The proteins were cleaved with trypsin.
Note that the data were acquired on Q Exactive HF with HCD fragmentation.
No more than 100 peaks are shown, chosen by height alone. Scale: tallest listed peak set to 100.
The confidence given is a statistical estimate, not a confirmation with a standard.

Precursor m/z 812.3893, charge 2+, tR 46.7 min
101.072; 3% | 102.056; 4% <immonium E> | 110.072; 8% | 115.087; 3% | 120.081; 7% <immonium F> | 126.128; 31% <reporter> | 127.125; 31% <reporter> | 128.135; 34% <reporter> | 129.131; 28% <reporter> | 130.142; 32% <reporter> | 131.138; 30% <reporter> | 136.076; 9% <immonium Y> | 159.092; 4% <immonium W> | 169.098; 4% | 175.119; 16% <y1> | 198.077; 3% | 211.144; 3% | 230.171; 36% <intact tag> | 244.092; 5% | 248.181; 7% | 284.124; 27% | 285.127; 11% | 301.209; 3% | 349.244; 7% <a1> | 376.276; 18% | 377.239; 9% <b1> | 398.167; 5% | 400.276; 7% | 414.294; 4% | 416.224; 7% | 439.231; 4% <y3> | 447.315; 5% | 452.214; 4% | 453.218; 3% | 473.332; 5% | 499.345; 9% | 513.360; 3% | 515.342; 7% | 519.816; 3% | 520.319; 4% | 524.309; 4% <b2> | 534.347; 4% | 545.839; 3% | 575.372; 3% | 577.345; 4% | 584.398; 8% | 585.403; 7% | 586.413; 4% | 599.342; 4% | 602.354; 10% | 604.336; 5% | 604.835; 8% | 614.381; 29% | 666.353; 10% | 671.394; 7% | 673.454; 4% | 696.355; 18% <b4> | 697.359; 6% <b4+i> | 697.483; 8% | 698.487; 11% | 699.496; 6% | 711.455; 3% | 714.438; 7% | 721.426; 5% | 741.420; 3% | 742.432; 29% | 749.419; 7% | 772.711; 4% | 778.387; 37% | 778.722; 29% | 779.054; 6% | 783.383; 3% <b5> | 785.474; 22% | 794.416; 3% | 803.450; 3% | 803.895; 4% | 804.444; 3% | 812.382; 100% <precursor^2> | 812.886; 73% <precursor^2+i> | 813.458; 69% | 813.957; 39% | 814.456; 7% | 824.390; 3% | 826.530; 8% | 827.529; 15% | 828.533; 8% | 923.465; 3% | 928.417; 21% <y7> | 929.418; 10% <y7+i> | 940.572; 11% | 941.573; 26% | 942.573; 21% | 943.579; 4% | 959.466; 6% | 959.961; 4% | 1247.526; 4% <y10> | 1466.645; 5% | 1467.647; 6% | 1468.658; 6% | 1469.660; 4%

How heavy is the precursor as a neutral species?
The calculation (m/z − 1.00728) × 2 returns 1622.764 Da.

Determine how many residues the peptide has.
Number of residues: 11.

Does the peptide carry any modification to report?
Yes. Present: a TMT 6/10/11-plex tag on the N-terminus and deamidation on N4.

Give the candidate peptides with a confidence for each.
(+229.16)-FFGN(+0.98)SWSETYR
Est. probability: 99%

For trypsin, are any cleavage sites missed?
No missed sites.

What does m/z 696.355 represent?
The ion observed at m/z 696.355 is b4. It represents the first 4 residues (FFGN), charge 1+.

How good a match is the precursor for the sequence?
Referenced to the computed m/z of 812.3857, the error is +4.5 ppm.

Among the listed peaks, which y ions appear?
y1, y3, y7 and y10.